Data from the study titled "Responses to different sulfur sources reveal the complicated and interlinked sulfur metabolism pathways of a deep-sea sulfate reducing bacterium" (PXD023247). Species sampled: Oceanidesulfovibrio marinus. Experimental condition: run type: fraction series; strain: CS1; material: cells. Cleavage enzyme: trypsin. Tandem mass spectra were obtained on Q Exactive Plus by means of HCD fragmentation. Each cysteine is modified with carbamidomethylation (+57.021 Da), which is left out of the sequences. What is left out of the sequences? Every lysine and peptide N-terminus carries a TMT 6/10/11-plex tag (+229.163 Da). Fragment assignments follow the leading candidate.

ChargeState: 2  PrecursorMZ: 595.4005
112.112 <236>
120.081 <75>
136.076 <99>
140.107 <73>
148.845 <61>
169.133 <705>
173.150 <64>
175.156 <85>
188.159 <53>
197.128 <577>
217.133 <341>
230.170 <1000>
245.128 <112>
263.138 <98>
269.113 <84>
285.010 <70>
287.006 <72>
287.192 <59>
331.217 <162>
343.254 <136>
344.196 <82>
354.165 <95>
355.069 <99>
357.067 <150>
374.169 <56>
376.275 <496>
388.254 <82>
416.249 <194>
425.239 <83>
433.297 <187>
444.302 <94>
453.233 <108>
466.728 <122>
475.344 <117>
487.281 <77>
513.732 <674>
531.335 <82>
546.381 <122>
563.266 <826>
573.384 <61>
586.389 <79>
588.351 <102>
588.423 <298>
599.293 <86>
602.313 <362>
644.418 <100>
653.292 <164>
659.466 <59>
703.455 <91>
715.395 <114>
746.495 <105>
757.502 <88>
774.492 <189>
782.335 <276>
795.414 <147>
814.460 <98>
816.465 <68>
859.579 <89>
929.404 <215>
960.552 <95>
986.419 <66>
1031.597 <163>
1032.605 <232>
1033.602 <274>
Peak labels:
ion	m/z
intact tag	230.17
b1	331.22
y1	376.28
y2	433.30
b2	444.30
b3	531.34
y3	546.38
prec-H2O 2+	586.39
b4	644.42
y4	659.47
y5	746.50
b5	757.50
y6	859.58
Rank 1: TLSLLGK (highly likely)
Elemental formula: C49[13C]8H102N10[15N]2O14 | Monoisotopic mass: 1188.7848 Da | Error: +1.4 ppm | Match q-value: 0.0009 | Protein match: Carbohydrate kinase family protein (DQK91_09390, A0A6P1ZHZ5) | Protein's organism: Oceanidesulfovibrio marinus | Termini: one end was not made by the enzyme | Order taken from the database: none